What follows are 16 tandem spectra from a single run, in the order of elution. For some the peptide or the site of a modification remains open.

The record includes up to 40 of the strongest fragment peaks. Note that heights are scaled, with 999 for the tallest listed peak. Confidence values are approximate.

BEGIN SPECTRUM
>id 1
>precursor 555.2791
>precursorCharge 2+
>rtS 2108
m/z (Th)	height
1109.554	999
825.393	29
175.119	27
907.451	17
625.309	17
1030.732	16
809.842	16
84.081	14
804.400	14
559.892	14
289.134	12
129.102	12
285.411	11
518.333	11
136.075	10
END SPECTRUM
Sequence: AGREAGVYMR
Probability: 90%
Modifications: none | Species: Salmonella typhimurium | Precursor neutral mass: 1108.544 Da
Identified fragments: 1109.554 (p); 825.393 (y7); 175.119 (y1); 625.309 (y5); 804.400 (b8); 289.134 (y2-NH3); 136.075 (imm. Y)

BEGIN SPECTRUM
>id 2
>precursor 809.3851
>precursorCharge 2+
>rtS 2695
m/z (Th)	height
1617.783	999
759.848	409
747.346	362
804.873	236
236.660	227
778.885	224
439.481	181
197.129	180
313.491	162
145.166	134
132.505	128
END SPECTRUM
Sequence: VPTGATTQDAEVDDAK
Probability: 60%
Precursor neutral mass: 1616.756 Da
Identified fragments: 759.848 (y15 2+); 747.346 (y7); 197.129 (b2)

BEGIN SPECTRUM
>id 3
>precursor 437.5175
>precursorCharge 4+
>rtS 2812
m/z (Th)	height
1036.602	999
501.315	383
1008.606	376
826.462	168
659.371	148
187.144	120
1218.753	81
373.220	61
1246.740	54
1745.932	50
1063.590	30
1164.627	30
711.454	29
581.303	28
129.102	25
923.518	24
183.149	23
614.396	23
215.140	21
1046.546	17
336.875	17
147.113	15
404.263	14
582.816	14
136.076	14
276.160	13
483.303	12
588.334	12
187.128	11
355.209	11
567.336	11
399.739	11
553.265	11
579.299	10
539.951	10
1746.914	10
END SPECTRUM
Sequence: no reliable match
Precursor neutral mass: 1746.041 Da

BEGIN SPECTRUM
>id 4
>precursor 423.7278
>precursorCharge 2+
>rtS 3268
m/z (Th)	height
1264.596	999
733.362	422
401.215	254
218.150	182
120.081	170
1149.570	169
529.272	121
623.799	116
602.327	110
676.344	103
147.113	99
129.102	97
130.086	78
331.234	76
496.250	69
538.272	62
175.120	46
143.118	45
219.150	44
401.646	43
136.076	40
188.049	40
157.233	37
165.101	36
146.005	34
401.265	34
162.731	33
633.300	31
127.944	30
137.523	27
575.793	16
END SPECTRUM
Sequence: LGFQPER
Probability: 95%
Modifications: none | Precursor neutral mass: 845.441 Da
Identified fragments: 733.362 (y6); 401.215 (y3); 120.081 (imm. F); 529.272 (y4); 676.344 (y5); 175.120 (y1); 143.118 (a2)

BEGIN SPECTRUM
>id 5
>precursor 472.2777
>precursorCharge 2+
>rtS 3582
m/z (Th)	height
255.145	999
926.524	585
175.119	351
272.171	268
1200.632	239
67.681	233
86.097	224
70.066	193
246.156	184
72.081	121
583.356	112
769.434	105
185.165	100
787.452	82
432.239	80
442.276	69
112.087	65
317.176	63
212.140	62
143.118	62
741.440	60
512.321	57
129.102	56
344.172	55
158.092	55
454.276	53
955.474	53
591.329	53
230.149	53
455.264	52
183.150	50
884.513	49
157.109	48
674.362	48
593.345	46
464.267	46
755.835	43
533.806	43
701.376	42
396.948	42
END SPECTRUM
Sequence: RILEAWR
Probability: 85%
Modifications: none | Precursor neutral mass: 942.541 Da
Identified fragments: 175.119 (y1); 86.097 (imm. L/I); 583.356 (b5); 769.434 (b6); 787.452 (y6); 432.239 (y3); 112.087 (imm. R-NH3); 741.440 (a6); 512.321 (b4); 344.172 (y2-NH3); 158.092 (y1-NH3); 157.109 (y1-H2O); 674.362 (y5)

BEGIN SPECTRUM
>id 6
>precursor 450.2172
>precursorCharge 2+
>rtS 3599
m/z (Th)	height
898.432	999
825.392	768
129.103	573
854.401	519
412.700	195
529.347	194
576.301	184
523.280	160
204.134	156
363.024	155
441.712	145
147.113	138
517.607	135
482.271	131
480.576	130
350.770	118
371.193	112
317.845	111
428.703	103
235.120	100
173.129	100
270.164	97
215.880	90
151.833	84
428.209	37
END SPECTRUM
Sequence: not identified
Precursor neutral mass: 898.420 Da

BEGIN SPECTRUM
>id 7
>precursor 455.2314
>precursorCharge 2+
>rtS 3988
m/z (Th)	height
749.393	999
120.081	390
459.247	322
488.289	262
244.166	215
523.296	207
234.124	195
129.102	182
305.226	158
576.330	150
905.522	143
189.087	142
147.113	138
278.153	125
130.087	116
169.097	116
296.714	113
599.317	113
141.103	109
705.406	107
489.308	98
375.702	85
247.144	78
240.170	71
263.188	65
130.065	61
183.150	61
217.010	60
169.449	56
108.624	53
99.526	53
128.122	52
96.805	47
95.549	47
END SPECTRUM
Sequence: not identified
Precursor neutral mass: 908.448 Da

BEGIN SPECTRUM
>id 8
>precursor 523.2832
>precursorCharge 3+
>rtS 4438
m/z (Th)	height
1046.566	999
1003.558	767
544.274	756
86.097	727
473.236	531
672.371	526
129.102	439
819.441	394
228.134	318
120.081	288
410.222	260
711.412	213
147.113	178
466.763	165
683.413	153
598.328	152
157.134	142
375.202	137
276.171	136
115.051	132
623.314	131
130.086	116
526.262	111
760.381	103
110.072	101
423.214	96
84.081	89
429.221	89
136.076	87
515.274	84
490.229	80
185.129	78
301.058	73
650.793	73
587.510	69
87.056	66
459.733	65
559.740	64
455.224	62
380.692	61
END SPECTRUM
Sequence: AREALGLPHSDVFR
Probability: 65%
Precursor neutral mass: 1566.828 Da
Identified fragments: 86.097 (imm. L/I); 120.081 (imm. F); 410.222 (b4-H2O); 711.412 (b7); 598.328 (b6); 623.314 (y5); 760.381 (y6); 110.072 (imm. H); 429.221 (y7 2+); 380.692 (y6 2+)

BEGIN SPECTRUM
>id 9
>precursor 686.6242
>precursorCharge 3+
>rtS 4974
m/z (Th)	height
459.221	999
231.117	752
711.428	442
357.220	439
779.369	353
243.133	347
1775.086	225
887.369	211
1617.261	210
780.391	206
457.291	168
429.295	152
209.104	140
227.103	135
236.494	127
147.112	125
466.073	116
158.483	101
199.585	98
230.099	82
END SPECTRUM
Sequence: MQFHIDDMTC(+57.02)GGC(+57.02)ASTVK
Probability: 60%
Precursor neutral mass: 2056.851 Da
Identified fragments: 779.369 (y8); 887.369 (b7); 147.112 (y1)

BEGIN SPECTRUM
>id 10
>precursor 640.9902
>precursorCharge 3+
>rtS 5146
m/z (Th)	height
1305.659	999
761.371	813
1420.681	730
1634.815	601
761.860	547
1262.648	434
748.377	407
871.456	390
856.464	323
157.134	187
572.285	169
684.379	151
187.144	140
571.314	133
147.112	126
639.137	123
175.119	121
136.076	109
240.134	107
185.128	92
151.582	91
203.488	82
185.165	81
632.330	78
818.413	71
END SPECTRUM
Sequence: unknown
Precursor neutral mass: 1919.949 Da

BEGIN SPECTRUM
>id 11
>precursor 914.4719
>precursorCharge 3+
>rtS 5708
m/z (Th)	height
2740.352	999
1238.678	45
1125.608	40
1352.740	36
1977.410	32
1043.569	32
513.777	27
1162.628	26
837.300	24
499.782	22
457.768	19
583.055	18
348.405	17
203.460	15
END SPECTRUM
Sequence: AMESPLRQIVLNC(+57.02)GEEPSVVANTVK
Probability: 70%
Also possible: AM(+15.99)EAPLRQIVLNC(+57.02)GEEPSVVANTVK (20%)
Another sequence also explains some of the peaks.
Precursor neutral mass: 2740.394 Da
Identified fragments (first sequence): 1238.678 (b11); 1125.608 (b10); 1352.740 (b12); 1043.569 (y10); 513.777 (b9 2+); 457.768 (y9 2+)

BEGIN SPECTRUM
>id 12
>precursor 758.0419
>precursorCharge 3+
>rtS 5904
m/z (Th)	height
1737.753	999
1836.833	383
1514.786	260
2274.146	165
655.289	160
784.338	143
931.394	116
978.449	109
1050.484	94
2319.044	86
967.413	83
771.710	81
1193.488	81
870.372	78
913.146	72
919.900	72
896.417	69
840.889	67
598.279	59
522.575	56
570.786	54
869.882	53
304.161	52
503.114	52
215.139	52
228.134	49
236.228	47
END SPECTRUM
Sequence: not identified
Precursor neutral mass: 2271.104 Da

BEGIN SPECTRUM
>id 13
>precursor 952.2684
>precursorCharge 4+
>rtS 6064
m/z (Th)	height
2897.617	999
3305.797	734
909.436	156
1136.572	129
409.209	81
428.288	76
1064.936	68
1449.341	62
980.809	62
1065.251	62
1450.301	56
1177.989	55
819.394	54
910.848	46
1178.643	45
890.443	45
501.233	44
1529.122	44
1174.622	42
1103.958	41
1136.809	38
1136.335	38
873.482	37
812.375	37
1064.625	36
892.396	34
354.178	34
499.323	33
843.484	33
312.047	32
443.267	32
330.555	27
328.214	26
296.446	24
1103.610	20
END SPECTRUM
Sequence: LALLEQRLSELEARDKPEEVKPAPAIPPVDPQQE
Probability: 60%
Precursor neutral mass: 3805.044 Da
Identified fragments: 2897.617 (b26); 3305.797 (b30); 909.436 (y8); 409.209 (internal PPVD); 501.233 (y4); 812.375 (y7); 892.396 (y8-NH3); 354.178 (internal PQQ)

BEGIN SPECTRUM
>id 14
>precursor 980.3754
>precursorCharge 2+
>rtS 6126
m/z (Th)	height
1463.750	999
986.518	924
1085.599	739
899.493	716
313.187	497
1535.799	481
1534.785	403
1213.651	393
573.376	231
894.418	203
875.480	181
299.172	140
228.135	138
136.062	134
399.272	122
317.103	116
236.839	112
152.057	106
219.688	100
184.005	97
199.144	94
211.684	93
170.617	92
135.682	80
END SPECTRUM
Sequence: no confident match
Precursor neutral mass: 1958.736 Da
Some peaks fit a peptide that may have been co-isolated: VVNIASYQVSPNDVVSIR, 2+, precursor 980.53. Ions: 199.144 (b2); 313.187 (b3); 573.376 (y5); 899.493 (y8); 1085.599 (y10); 1213.651 (y11); 1463.750 (y13); 1534.785 (y14)

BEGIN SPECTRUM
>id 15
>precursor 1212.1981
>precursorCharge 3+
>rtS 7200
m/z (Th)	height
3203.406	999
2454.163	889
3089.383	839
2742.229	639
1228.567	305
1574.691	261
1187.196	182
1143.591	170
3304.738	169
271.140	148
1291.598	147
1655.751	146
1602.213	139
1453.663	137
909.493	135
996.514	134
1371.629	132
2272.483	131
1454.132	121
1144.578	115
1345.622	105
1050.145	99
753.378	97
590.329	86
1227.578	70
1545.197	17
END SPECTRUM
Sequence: no confident match
Precursor neutral mass: 3633.572 Da

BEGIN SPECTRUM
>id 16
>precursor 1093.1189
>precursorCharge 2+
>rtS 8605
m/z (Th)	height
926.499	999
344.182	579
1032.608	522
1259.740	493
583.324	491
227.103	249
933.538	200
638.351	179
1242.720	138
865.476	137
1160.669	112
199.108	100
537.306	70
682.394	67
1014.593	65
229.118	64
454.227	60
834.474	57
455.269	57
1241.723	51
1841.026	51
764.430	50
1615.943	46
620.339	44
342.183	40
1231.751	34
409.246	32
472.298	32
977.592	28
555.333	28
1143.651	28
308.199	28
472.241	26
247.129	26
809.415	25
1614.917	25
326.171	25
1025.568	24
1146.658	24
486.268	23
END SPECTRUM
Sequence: not identified
Precursor neutral mass: 2184.223 Da

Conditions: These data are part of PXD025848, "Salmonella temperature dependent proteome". Derived from Salmonella enterica subsp. enterica serovar Typhimurium str. 14028S. The study examines how Salmonella Typhimurium adapts its proteome to growth outside the host, combining nutrient-rich (LB) or minimal (PCN) medium with growth temperatures from 8 °C to 37 °C. Whole-cell lysates of wild-type cultures at late-log phase were analysed by label-free quantification, with three biological replicates per condition. Each lower temperature was compared with 37 °C in the same medium. Late-log cells lysed in 9.3 M urea; DTT reduction, iodoacetamide alkylation, LysC/trypsin digestion; nano-LC on PepMap C18 (50 cm, 180 min gradient) with Q Exactive Plus, data-dependent MS/MS, label-free quantification. Proteolysis: trypsin.